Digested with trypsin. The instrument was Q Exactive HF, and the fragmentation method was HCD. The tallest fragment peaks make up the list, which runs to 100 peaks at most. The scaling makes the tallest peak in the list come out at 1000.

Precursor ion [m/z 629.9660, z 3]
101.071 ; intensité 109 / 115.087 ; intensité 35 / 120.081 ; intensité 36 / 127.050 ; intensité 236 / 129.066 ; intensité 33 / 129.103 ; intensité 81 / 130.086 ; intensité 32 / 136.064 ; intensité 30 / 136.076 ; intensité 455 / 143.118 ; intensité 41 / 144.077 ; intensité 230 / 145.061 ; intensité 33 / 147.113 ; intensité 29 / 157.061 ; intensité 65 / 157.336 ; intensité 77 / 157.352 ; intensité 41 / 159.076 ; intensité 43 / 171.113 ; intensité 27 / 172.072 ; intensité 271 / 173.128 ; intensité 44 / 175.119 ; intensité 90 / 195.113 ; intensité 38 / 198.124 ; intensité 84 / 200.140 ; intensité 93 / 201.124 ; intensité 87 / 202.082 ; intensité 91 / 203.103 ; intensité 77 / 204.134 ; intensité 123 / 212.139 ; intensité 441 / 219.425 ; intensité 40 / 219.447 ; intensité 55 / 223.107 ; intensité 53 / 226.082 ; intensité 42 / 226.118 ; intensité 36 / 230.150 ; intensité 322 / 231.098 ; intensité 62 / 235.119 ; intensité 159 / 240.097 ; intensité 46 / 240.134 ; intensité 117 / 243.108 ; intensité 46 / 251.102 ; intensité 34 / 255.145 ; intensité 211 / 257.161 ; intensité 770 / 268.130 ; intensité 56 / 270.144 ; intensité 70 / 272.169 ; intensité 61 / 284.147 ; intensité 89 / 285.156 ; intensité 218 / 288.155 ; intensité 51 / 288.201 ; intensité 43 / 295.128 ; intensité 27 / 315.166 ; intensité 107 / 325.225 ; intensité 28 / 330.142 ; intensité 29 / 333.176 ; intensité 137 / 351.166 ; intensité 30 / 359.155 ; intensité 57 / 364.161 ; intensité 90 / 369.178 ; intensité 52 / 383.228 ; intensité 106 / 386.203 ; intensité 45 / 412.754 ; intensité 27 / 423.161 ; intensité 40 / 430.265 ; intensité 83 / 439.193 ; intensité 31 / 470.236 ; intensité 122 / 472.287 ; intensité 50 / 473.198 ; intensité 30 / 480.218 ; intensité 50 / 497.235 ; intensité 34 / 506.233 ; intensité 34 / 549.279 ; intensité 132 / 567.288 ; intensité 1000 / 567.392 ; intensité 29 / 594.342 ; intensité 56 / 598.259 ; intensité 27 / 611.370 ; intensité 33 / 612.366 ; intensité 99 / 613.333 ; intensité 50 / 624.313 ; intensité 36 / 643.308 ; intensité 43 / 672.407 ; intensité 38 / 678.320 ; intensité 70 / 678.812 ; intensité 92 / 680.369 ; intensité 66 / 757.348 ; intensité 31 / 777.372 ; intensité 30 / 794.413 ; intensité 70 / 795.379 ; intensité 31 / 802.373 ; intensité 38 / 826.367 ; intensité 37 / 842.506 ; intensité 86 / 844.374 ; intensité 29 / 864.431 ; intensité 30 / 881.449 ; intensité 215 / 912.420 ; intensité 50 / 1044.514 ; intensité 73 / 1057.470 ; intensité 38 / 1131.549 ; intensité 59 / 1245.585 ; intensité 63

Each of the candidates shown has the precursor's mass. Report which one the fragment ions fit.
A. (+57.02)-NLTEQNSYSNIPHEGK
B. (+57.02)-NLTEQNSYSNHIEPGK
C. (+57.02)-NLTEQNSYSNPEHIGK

Option A: (+57.02)-NLTEQNSYSNIPHEGK. Number of matched b and y ions: 19 for A, 15 for B and 15 for C.

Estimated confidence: fairly high, 85%
Fragment assignments:
101.071,Q immonium
129.103,y1-H2O
130.086,y1-NH3
136.076,Y immonium
144.077,a1
147.113,y1
172.072,b1
202.082,int(NS)
203.103,int(TE-CO)
204.134,y2
223.107,int(SY-CO)
231.098,int(TE)
235.119,int(PH)
243.108,int(QN)
251.102,int(SY)
257.161,a2
268.130,b2-NH3
284.147,y5²⁺
285.156,b2
315.166,y3-H2O
330.142,int(QNS)
333.176,y3
359.155,int(TEQ)
364.161,int(PHE)
369.178,b3-NH3
386.203,b3
470.236,y4
473.198,int(TEQN)
497.235,b4-H2O
549.279,y5-H2O
567.288,y5
643.308,b5
678.320,y12-H2O²⁺
678.812,y12-NH3²⁺
680.369,y6
757.348,b6
794.413,y7
802.373,y14²⁺
826.367,b7-H2O
844.374,b7
864.431,y8-NH3
881.449,y8
1044.514,y9
1131.549,y10
1245.585,y11